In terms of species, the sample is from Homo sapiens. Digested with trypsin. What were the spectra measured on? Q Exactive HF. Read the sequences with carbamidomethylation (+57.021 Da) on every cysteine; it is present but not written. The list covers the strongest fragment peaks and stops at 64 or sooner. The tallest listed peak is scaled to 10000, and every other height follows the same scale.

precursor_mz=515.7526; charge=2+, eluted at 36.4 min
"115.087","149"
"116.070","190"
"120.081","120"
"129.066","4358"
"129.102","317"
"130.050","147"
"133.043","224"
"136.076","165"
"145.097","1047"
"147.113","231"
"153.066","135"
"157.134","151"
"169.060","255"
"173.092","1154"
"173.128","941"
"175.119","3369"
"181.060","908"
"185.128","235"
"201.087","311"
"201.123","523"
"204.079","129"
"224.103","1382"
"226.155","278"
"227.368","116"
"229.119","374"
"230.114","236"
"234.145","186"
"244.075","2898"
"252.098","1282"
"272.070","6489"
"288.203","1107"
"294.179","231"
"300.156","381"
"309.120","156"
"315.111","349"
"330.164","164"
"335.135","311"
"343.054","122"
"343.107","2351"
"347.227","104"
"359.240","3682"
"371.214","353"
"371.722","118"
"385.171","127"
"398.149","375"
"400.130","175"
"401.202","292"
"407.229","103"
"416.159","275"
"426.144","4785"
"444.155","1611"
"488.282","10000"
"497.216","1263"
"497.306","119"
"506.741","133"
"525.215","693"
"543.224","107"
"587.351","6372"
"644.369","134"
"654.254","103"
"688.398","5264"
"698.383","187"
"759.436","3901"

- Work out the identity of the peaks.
  133.04: imm(C(cam)) | 145.10: int AT-CO | 157.13: int AL-CO | 173.09: int AT | 173.13: int TV-CO | 175.12: y1+ | 185.13: int AL | 201.09: int EA | 201.12: int TV | 229.12: int VE | 244.08: a2+ | 272.07: b2+ | 288.20: y2+ | 294.18: y5++ | 300.16: int VEA | 315.11: a3+ | 330.16: int TVE | 343.11: b3+ | 359.24: y3+ | 371.21: y7-H2O++ | 401.20: int ATVE | 416.16: a4+ | 426.14: b4-H2O+ | 444.16: b4+ | 488.28: y4+ | 525.22: b5-H2O+ | 543.22: b5+ | 587.35: y5+ | 654.25: b6-H2O+ | 688.40: y6+ | 759.44: y7+

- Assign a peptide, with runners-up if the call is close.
  (pyro)-QCATVEALR
Reliability: 0.99